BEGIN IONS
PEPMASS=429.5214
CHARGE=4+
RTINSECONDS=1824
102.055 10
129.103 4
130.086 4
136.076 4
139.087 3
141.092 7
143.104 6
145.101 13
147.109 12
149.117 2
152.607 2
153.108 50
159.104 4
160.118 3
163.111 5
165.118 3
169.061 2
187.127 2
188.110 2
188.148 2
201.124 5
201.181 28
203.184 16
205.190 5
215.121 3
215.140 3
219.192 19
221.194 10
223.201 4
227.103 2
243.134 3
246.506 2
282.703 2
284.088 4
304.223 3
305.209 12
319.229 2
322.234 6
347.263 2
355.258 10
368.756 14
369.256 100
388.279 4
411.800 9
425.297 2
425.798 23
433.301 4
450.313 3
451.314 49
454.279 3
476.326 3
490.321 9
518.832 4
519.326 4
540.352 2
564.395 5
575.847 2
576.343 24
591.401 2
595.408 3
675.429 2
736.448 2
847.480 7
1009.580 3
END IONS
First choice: [iTRAQ8plex]-K[iTRAQ8plex]LEGDLK[iTRAQ8plex]
How sure: 30%
Other possibilities: [iTRAQ8plex]-K[iTRAQ8plex]LEGDIK[iTRAQ8plex] (confidence 30%); [iTRAQ8plex]-K[iTRAQ8plex]IEGDLK[iTRAQ8plex] (confidence 30%)
Observed mass: 1714.056 Da
Assignments for the first candidate: immonium E = 102.055 | y2++ = 282.703 | intact tag = 305.209 | b1++ = 369.256 | b2++ = 425.798 | y1-H2O = 433.301 | y1 = 451.314 | b3++ = 490.321 | b4++ = 518.832 | y2 = 564.395 | b5++ = 576.343 | y4 = 736.448 | y5-H2O = 847.480

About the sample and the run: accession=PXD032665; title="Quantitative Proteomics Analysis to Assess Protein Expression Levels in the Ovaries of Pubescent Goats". The specimen is from Capra hircus. The sample: strain: Anhui white goat; material: ovary; itraq mix: prepubertal and pubertal ovaries. Digestion enzyme: trypsin. Acquisition was done on Q Exactive HF.